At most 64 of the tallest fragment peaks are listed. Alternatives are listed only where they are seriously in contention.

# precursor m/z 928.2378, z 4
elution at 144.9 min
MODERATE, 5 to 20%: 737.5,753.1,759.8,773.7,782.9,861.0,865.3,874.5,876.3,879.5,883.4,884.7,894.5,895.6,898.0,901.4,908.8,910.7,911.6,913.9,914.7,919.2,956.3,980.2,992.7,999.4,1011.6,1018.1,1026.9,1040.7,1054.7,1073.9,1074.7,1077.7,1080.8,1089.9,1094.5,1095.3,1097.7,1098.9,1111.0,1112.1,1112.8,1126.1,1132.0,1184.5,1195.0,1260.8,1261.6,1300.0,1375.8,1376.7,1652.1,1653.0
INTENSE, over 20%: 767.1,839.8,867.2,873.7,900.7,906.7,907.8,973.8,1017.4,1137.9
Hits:
1. VTVEYYGAQTPLNQLSSINVPEARMLVITPYDK (prob. 0.90)
Molecular formula: C167H265N41O52S; Monoisotopic mass: 3708.9073 Da; Error: +4.0 ppm; Explained intensity: 40%; Cleavages seen: 9 of 32; From protein: Ribosome-recycling factor (frr, P81101); Location: 40-72; Neutral mass: 3708.922 Da; Residues whose order the peaks leave open: V1-A8, P11-L12, N13-Q14, S17-I18, N19-V20, P21-K33
Peak annotations: 767.1 is y13^2, 873.7 is y15^2, 973.8 is y17^2, 1017.4 is y18^2, 1073.9 is y19^2, 1195.0 is y21^2, 1300.0 is y23^2, 867.2 is y23^3, 900.7 is y24^3, 883.4 is b8, 1011.6 is b9, 1089.9 is b20^2, 1094.5 is b10-H2O, 1137.9 is y20^2 or y30^3

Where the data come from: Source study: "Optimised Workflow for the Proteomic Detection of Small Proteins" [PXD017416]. Sample from Bacillus subtilis subsp. subtilis str. 168. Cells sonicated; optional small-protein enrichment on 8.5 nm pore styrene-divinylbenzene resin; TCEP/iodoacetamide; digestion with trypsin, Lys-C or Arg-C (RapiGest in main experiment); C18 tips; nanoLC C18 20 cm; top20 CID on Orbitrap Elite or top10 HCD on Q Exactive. The sample: strain: 168 trp+; material: cells; extract: Lys-C digest; method: LTQ Orbitrap Elite, CID. Proteins were digested with trypsin. Fragmentation type: CID. MS2 resolution: low (0.5 m/z tolerance).